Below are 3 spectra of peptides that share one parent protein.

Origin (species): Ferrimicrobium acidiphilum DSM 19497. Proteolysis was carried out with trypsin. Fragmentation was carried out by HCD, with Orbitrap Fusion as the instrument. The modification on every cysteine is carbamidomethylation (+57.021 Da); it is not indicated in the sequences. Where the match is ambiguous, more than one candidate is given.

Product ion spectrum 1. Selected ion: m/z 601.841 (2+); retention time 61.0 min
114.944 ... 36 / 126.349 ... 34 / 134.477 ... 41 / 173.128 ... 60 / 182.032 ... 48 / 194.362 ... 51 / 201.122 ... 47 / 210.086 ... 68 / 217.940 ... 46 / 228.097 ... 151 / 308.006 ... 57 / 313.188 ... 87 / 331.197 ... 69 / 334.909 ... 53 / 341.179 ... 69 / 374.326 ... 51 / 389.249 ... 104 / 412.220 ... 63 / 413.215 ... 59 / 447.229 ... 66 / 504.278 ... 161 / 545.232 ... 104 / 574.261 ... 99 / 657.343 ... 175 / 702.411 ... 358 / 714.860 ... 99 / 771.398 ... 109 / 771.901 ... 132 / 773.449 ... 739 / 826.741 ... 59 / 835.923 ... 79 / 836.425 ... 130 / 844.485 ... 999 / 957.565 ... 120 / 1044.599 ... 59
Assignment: GTSIAAVVDTLR [0.99]
Annotated peaks: 844.485: y8 | 773.449: y7 | 702.411: y6 | 504.278: y4 | 228.097: b3-H2O | 957.565: y9 | 389.249: y3 | 341.179: b4-H2O | 412.220: b5-H2O | 173.128: SI-CO internal | 1044.599: y10 | 201.122: SI internal

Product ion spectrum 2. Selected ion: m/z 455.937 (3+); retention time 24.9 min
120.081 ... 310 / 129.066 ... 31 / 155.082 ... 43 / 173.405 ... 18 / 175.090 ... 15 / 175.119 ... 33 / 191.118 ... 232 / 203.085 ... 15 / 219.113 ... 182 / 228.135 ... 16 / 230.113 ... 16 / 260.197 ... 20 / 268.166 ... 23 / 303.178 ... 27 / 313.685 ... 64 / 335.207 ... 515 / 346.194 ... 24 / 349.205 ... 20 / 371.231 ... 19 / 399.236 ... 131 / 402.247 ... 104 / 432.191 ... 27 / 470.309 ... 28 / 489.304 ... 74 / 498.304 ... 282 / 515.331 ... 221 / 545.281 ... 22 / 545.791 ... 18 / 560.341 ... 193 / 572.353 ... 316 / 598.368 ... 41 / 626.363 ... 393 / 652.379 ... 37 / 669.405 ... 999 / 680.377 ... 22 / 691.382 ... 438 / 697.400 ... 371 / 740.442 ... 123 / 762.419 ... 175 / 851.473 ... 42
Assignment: RLEVQAPGIVQR [0.99]
Annotated peaks: 669.405: y6 | 335.207: y6^2+ | 626.363: b5 | 697.400: b6 | 572.353: y5 | 498.304: b4 | 191.118: b3-H2O^2+ | 515.331: y4 | 399.236: b3 | 740.442: y7 | 402.247: y3 | 313.685: b5^2+ | 155.082: PG internal | 851.473: b8 | 598.368: a5 | 652.379: y6-NH3 | 175.119: y1 | 470.309: a4 | 303.178: y2 | 268.166: PGI internal | 680.377: b6-NH3 | 349.205: b6^2+ | 228.135: VQ internal

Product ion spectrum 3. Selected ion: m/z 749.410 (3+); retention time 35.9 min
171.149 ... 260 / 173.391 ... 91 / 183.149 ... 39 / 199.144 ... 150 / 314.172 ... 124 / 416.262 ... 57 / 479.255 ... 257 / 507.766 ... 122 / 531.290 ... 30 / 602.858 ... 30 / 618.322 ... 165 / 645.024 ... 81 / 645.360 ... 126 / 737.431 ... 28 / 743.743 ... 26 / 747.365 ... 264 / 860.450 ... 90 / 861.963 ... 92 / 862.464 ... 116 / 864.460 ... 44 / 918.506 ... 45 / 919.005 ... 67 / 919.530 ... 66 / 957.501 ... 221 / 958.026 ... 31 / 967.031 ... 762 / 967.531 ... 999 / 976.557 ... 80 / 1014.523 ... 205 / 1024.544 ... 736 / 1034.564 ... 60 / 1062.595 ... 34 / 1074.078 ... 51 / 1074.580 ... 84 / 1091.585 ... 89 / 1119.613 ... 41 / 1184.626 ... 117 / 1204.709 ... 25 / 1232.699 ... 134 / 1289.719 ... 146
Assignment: VVDPLGRPIDGLGPIESDIQR [0.99]
Annotated peaks: 967.531: y18^2+ iso1 | 967.031: y18^2+ | 1024.544: y19^2+ | 747.365: y6 | 171.149: a2 | 479.255: y8^2+ | 957.501: y8 | 1014.523: y9 | 618.322: y5 | 199.144: b2 | 1289.719: b13 | 1232.699: b12 | 645.360: b13^2+ | 314.172: b3 | 507.766: y9^2+ | 1184.626: y11 | 862.464: y16^2+ iso1 | 861.963: y16^2+ | 860.450: y7 | 1074.580: y20^2+ iso1 | 645.024: y18^3+ | 919.005: y17^2+ iso1 | 416.262: y3 | 1074.078: y20^2+ | 918.506: y17^2+ | 1119.613: b11 | 1062.595: b10 | 958.026: y18-H2O^2+ | 531.290: y4 | 737.431: b7 | 1204.709: a12

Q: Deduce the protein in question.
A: ATP synthase subunit alpha (atpA, A0A0D8FX63).

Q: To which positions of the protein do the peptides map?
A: VVDPLGRPIDGLGPIESDIQR (111-131), RLEVQAPGIVQR (132-143), GTSIAAVVDTLR (206-217).

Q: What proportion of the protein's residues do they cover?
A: 45 out of 508 residues (9%).